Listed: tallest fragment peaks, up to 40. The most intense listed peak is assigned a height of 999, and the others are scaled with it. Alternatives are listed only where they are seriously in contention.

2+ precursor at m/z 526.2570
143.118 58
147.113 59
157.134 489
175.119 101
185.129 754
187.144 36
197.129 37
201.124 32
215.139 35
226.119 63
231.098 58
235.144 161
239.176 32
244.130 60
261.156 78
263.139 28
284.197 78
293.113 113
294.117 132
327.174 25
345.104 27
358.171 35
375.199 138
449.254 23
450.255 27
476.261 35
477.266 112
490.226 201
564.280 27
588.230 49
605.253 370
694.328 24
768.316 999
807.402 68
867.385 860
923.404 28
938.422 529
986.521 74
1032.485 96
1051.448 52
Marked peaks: y1 (147.11), a2 (157.13), b2 (185.13), internal-VY-CO (235.14), y2-NH3 (244.13), y2 (261.16), internal-VY (263.14), b3 (284.20), internal-DDN (345.10), y3-NH3 (358.17), y3 (375.20), y4 (490.23), y5-NH3 (588.23), y5 (605.25), y6 (768.32), y7 (867.39), y8 (938.42)
First choice: IAVYDDNNK, firm, 99%
PTMs: none; Formula: C45H70N12O17; Calculated mass: 1050.4982 Da; Precursor mass error: +1.2 ppm; Matched intensity: 79%; Backbone bonds with an ion: 8 of 8; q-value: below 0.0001; From protein: 1-phosphatidylinositol 4,5-bisphosphate phosphodiesterase (Plcb4, Q91UZ1); Protein positions: 772-780; Organism: Mus musculus; Residues the ladder does not order: none

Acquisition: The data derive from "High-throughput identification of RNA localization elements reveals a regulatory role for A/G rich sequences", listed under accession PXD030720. The biological material was derived from Mus musculus. Recorded for this sample: material: RNA pull-down eluate from differentiated neuronal cell lysate; extract: desthiobiotinylated RNA affinity purification. The proteins had been digested by trypsin. Spectrometer: Q Exactive HF. These are deconvoluted peaks, so an ion of higher charge, the precursor included, can appear at its 1+ m/z.